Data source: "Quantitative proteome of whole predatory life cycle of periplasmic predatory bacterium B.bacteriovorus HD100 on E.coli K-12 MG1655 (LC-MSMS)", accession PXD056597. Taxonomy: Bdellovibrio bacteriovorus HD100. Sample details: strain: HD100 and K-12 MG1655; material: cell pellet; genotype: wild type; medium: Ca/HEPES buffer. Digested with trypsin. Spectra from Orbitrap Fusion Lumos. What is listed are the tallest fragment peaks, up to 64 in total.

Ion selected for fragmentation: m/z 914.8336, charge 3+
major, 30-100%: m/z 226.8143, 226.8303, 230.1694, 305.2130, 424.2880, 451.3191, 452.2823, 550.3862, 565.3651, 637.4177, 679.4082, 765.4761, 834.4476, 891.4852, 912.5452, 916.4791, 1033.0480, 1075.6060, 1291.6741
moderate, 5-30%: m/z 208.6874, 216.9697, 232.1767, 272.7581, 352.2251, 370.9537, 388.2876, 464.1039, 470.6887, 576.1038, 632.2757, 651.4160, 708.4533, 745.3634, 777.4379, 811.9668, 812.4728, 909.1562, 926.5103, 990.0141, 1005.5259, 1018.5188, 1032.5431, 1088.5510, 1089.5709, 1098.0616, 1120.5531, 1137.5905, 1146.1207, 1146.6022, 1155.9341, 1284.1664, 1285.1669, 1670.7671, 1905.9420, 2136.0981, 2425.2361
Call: [TMTpro]-FLNPDNDK[TMTpro]DYFGASVK[TMTpro] (almost certain)
Modifications: a TMTpro tag on the N-terminus, a TMTpro tag on K8 and a TMTpro tag on K16 | Calculated monoisotopic mass: 2741.4846 Da | Mass error: -2.1 ppm | Explained intensity: 63% | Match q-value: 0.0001 | Taxon: Bdellovibrio bacteriovorus | Residues whose order the peaks leave open: P4-D5, K8-D9
Peak annotations:
- intact tag, 305.21
- a1+, 424.29
- y1+, 451.32
- b1+, 452.28
- y2+, 550.39
- b2+, 565.37
- y3+, 637.42
- a3+, 651.42
- b3+, 679.41
- y4+, 708.45
- y5+, 765.48
- y9++, 811.97
- y9++ M+1, 812.47
- b9++, 834.45
- b5+, 891.49
- precursor-NH3+++, 909.16
- y6+, 912.55
- y11++, 926.51
- b6+, 1005.53
- y13++, 1032.54
- y13++ M+1, 1033.05
- y7+, 1075.61
- b14-NH3++, 1088.55
- y14++, 1089.57
- b7+, 1120.55
- b15-H2O++, 1137.59
- y15++, 1146.12
- b15++, 1146.60